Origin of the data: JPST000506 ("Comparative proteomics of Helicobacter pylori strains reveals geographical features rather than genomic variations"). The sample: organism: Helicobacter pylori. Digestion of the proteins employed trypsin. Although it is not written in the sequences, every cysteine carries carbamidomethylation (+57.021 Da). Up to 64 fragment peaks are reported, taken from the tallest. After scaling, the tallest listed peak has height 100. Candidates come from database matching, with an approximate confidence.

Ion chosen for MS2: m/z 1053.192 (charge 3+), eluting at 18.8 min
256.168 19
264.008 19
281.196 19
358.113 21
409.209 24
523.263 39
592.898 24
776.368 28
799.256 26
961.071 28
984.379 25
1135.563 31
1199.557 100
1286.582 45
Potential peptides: {"ALALGASSVMIGSLLAGTEESPGDFM[Oxidation]IYQGR": "low, 60%"}
Neutral mass: 3156.554 Da
Fragment annotation: 256.168 -> b3, 523.263 -> y4, 1199.557 -> y10, 1286.582 -> y11